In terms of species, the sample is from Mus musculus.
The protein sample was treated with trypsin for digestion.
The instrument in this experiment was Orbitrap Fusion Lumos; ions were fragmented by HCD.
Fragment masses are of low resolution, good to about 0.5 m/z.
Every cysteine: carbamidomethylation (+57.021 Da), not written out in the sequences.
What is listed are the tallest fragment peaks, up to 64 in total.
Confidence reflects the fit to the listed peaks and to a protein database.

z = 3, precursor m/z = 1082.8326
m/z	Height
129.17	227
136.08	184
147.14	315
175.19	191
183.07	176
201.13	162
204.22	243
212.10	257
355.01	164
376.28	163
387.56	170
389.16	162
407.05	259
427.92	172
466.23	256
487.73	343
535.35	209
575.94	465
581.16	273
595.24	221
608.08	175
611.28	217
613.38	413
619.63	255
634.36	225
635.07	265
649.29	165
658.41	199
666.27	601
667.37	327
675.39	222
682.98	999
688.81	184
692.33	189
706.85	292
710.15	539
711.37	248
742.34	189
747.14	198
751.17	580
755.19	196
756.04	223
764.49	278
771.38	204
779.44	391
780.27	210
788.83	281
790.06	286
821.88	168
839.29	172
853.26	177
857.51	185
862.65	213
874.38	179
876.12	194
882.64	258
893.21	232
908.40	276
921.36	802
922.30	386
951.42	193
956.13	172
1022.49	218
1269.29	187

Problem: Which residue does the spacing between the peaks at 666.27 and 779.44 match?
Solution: Here the gap is 113.17, a match for leucine or isoleucine (L/I) with its residue mass of 113.08.

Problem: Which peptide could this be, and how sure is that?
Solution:
1. ERYNFPNPNPFVEDDM(+15.99)DKNEIASVAYR	99%

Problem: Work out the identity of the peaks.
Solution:
921.36 b7
666.27 y6
710.15 b5
575.94 y10²⁺
779.44 y7
922.30 b7 M+1
667.37 y6 M+1
706.85 y12²⁺
764.49 y13²⁺
908.40 y8
595.24 y5
1022.49 y9
780.27 y7 M+1
175.19 y1
692.33 b5-H2O
1269.29 y22²⁺
136.08 imm Y
688.81 b11²⁺
821.88 y14²⁺
649.29 y6-NH3

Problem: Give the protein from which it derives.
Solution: Eukaryotic translation initiation factor 3 subunit D (Eif3d, O70194), residues 333 to 359.